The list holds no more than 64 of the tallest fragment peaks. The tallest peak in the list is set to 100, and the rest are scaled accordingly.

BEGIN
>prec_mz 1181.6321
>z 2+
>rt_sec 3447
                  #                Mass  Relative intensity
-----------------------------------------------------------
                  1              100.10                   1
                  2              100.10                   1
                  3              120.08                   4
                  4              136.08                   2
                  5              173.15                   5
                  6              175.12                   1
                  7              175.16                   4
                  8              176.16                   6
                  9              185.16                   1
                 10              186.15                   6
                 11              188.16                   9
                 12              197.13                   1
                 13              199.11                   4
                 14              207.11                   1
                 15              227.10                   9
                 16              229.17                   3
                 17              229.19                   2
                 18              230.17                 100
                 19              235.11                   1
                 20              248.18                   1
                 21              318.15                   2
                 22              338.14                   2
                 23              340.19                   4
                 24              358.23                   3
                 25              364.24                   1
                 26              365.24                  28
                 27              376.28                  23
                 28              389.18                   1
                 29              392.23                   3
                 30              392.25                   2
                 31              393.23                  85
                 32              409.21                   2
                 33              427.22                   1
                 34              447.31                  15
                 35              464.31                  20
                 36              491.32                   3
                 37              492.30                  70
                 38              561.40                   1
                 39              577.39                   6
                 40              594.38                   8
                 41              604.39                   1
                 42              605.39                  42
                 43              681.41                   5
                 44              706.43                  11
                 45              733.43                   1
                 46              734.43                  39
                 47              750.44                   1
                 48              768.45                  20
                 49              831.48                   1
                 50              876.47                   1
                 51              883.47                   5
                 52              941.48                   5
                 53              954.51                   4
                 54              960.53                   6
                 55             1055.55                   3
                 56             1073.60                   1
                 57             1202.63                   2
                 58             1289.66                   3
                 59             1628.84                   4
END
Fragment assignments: 376.28 = y1+; 447.31 = y2+; 594.38 = y3+; 681.41 = y4+; 768.45 = y5+; 883.47 = y6+; 954.51 = y7+; 1055.55 = y8+; 1202.63 = y9+; 1289.66 = y10+; 1628.84 = y13+; 393.23 = b1+; 492.30 = b2+; 605.39 = b3+; 734.43 = b4+; 831.48 = b5+; 960.53 = b6+; 1073.60 = b7+; 750.44 = y5-H2O+; 365.24 = a1+; 464.31 = a2+; 577.39 = a3+; 706.43 = a4+; 199.11 = internal-EP-CO; 207.11 = internal-SF-CO; 227.10 = internal-EP; 235.11 = internal-SF; 340.19 = internal-LEP; 427.22 = internal-PEIS; 120.08 = Imm-F; 136.08 = Imm-Y; 230.17 = cleaved tag
What it could be:
#1 (+229.16)-YVLEPEISFTADSSFAK(+229.16)	very strong, 99%
Theoretical neutral mass: 2361.2510 Da
Mass error: -0.6 ppm
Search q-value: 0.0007
Protein's organism: Mus musculus
Residues the ladder does not order: none

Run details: Sample source (organism): Mus musculus. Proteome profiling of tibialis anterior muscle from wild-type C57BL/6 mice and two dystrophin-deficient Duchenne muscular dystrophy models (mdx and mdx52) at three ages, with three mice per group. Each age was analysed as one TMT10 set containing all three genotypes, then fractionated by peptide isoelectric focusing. Sample details: strain: C57BL/6 background; material: tibialis anterior muscle; health: mixed: healthy and Duchenne muscular dystrophy models; multiplexed genotypes: wild type, mdx, mdx52 (3 mice each); fraction: IEF fraction 25. The protein sample was treated with trypsin for digestion. MS instrument: Q Exactive | fragmentation: HCD.